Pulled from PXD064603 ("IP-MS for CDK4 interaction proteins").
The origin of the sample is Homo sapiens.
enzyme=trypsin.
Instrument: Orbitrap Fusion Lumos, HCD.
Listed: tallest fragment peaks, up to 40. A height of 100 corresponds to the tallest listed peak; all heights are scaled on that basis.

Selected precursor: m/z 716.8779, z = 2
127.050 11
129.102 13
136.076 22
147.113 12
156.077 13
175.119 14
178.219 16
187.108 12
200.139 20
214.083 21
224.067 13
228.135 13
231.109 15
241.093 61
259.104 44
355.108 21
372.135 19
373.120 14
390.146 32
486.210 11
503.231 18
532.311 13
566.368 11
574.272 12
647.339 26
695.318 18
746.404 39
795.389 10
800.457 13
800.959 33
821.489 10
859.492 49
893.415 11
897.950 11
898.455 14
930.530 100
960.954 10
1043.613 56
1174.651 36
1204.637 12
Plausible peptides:
1. [Carbamidomethyl]-NSMIALVDNLASK, low, 60%
Neutral mass: 1431.741 Da
Peak annotations:
127.050 11 unassigned
129.102 13 y1-H2O
136.076 22 unassigned
147.113 12 y1
156.077 13 unassigned
175.119 14 unassigned
178.219 16 unassigned
187.108 12 unassigned
200.139 20 internal NL-CO
214.083 21 unassigned
224.067 13 unassigned
228.135 13 internal NL
231.109 15 a2
241.093 61 b2-H2O
259.104 44 b2
355.108 21 unassigned
372.135 19 b3-H2O
373.120 14 b3-NH3
390.146 32 b3
486.210 11 unassigned
503.231 18 b4
532.311 13 y5
566.368 11 unassigned
574.272 12 b5
647.339 26 y6
695.318 18 unassigned
746.404 39 y7
795.389 10 unassigned
800.457 13 unassigned
800.959 33 unassigned
821.489 10 unassigned
859.492 49 y8
893.415 11 unassigned
897.950 11 unassigned
898.455 14 unassigned
930.530 100 y9
960.954 10 unassigned
1043.613 56 y10
1174.651 36 y11
1204.637 12 unassigned